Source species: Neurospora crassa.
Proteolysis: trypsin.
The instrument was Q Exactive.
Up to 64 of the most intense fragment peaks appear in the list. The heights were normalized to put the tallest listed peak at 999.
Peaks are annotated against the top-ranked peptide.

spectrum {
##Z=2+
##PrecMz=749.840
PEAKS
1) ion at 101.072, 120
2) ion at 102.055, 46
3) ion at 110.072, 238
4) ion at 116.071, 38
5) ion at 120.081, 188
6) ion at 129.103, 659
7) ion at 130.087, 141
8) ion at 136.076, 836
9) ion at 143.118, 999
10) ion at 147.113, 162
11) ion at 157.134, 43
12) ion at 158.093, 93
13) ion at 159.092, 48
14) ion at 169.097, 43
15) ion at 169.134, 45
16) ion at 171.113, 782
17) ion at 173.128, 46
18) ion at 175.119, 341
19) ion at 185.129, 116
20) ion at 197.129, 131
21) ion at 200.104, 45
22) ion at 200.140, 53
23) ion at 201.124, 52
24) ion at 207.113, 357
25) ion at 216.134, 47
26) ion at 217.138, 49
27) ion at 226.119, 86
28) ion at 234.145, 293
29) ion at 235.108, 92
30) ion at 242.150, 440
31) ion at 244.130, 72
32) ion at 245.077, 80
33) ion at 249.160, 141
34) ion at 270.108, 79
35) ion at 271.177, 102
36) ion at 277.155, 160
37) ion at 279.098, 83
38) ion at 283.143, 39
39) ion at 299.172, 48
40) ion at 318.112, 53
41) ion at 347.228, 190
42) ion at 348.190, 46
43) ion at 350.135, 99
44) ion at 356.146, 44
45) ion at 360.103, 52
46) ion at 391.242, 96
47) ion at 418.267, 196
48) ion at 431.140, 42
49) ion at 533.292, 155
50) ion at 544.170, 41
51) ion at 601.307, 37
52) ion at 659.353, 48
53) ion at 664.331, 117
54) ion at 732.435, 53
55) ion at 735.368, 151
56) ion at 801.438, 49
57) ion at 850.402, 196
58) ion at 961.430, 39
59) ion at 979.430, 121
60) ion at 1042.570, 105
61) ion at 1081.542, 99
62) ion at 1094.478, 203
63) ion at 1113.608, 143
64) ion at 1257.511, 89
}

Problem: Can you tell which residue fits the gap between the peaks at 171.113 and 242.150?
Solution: A residue mass of 71.037, that of alanine (A), matches the observed gap of 71.037.

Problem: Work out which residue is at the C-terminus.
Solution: K (lysine).

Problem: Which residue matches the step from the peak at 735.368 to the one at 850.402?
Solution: The two peaks differ by 115.034; this matches aspartate (D), residue mass 115.027.

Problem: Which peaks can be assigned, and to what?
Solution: 147.113 -> y1+; 234.145 -> y2+; 347.228 -> y3+; 418.267 -> y4+; 533.292 -> y5+; 664.331 -> y6+; 735.368 -> y7+; 850.402 -> y8+; 979.430 -> y9+; 1094.478 -> y10+; 1257.511 -> y11+; 171.113 -> b2+; 242.150 -> b3+; 129.103 -> y1-H2O+; 130.087 -> y1-NH3+; 216.134 -> y2-H2O+; 961.430 -> y9-H2O+; 143.118 -> a2+; 157.134 -> int. IA-CO; 173.128 -> int. LS-CO; 185.129 -> int. IA; 201.124 -> int. LS; 207.113 -> int. AY-CO; 235.108 -> int. AY; 245.077 -> int. DE; 279.098 -> int. YD; 318.112 -> int. DAM; 348.190 -> int. IAY; 350.135 -> int. AYD; 360.103 -> int. DED; 431.140 -> int. DEDA; 102.055 -> Imm-E; 136.076 -> Imm-Y

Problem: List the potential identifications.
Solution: GIAYDEDAMDALSK
How sure: near certain
Could also be: none

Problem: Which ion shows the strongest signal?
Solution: m/z 143.118 = a2+; the first 2 residues (GI), charge 1+, minus CO.

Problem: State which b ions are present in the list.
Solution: b2 and b3.

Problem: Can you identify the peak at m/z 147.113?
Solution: The ion at m/z 147.113 is y1+, corresponding to the last residue (K), charge 1+.